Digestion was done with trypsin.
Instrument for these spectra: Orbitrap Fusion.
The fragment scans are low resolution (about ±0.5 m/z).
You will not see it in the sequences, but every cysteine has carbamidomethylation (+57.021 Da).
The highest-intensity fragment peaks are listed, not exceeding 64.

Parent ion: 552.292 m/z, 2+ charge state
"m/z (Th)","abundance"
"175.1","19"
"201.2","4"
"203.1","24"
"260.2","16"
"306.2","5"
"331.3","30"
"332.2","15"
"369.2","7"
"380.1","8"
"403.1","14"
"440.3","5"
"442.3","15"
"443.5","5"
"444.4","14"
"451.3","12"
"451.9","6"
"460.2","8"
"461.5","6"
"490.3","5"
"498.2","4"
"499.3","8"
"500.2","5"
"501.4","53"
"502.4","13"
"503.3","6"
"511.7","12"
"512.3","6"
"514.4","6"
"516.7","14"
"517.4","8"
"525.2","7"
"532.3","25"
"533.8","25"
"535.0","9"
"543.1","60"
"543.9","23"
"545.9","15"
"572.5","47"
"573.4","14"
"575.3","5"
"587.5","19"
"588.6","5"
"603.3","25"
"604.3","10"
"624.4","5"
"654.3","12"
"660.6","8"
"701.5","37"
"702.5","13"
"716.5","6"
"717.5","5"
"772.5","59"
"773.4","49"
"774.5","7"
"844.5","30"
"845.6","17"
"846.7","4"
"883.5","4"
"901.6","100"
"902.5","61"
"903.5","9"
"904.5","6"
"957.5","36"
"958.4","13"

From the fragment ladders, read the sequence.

The precursor at m/z 552.292, charge 2+, has a neutral mass of 1102.569 Da.

Take water plus a proton (19.018) as the start and read the y series from the C-terminus:
y2 260.2: +241.2 = tentatively K/Q + L/I, order unknown
y3 331.3: +71.1 = A
y4 444.4: +113.1 = L/I
y5 501.4: +57.0 = G
y6 572.5: +71.1 = A
y7 701.5: +129.0 = E
y8 772.5: +71.0 = A
y9 901.6: +129.1 = E
Intact peptide (MH+) less the final y ion: 202.0 = tentatively A + M, or D + S, or T + T, order unknown

Start at 1.007 (a proton) and follow the b series from the N-terminus:
b2 203.1: +202.1 = tentatively A + M, or D + S, or T + T, order unknown
b3 332.2: +129.1 = E
b4 403.1: +70.9 = A
b5 532.3: +129.2 = E
b6 603.3: +71.0 = A
b(n) 844.5: +241.2 = tentatively K/Q + L/I, order unknown
b(n) 957.5: +113.0 = L/I
MH+ minus water minus the last b ion: 128.1 = K/Q

These steps get as far as [202.1 Da]EAEAGLAL(K/Q), leaving the gaps open. L = Leu or Ile.

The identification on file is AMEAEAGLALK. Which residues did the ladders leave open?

AM weighs 202.078, for the gap of 202.1.
Calculated mass 1102.569 Da; observed 1102.569 Da.

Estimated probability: 99%
Assignments: 260.2 is y2 | 331.3 is y3 | 444.4 is y4 | 501.4 is y5 | 572.5 is y6 | 701.5 is y7 | 772.5 is y8 | 901.6 is y9 | 451.3 is y9++ | 203.1 is b2 | 332.2 is b3 | 403.1 is b4 | 532.3 is b5 | 603.3 is b6 | 844.5 is b9 | 957.5 is b10 | 883.5 is y9-H2O | 514.4 is b5-H2O | 175.1 is a2 | 543.1 is precursor-H2O++ | 502.4 is y5 M+1 | 573.4 is y6 M+1 | 604.3 is b6 M+1 | 702.5 is y7 M+1 | 845.6 is b9 M+1 | 902.5 is y9 M+1 | 958.4 is b10 M+1